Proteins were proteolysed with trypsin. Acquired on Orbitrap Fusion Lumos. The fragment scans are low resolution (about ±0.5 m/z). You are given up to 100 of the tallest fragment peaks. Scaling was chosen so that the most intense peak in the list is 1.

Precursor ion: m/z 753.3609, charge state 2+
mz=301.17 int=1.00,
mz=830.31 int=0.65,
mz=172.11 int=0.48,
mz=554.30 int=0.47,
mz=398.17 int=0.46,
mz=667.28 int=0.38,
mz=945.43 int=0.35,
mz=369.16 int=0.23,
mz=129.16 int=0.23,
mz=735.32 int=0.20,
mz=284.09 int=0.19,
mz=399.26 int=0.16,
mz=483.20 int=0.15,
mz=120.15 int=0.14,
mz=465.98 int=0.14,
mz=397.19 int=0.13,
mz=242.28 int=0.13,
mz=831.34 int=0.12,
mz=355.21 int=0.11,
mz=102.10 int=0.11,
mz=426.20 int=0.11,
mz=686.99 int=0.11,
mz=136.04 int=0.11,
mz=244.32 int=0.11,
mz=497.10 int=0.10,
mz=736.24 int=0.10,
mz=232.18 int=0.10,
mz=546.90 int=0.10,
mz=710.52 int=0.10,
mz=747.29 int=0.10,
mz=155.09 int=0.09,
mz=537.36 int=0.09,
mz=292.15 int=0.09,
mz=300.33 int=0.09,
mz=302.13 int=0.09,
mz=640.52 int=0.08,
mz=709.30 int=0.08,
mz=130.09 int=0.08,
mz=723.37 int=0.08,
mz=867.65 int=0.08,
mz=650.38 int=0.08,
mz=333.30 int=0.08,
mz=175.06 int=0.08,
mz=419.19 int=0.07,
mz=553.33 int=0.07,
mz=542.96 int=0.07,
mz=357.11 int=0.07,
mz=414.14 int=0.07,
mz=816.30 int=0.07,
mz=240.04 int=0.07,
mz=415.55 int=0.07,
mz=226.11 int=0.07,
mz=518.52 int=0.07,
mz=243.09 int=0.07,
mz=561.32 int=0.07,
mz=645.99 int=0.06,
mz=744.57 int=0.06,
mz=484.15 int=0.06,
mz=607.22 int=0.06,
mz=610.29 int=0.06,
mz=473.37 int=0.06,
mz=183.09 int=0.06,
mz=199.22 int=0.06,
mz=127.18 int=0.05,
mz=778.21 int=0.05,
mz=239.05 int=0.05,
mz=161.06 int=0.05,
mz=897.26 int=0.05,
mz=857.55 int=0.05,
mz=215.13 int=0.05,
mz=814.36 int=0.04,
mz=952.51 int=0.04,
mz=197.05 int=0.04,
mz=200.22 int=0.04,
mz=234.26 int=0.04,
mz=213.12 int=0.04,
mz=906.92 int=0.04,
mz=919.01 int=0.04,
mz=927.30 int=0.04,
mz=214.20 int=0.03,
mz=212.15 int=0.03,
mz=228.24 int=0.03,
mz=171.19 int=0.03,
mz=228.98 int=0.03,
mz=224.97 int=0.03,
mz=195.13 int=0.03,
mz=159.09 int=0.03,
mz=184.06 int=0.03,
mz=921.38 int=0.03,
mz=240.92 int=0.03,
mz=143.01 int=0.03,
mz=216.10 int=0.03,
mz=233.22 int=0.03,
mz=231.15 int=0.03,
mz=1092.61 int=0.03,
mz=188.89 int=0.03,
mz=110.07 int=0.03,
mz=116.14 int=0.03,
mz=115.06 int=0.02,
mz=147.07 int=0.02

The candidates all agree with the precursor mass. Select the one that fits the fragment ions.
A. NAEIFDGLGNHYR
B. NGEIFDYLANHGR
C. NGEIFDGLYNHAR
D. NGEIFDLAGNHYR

Final answer: B, NGEIFDYLANHGR. The matched b and y ions number 5 for A, 17 for B, 12 for C and 12 for D.

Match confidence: 0.99
Peaks accounted for:
y1 175.06
y2 232.18
y3 369.16
y4 483.20
y5 554.30
y6 667.28
y7 830.31
y8 945.43
y9 1092.61
y9^2+ 546.90
b2 172.11
b3 301.17
b4 414.14
b5 561.32
b8 952.51
y2-17 215.13
y6-17 650.38
b2-17 155.09
b3-17 284.09
b4-17 397.19
H immonium 110.07
F immonium 120.15
Y immonium 136.04
y4 isotope 484.15
y7 isotope 831.34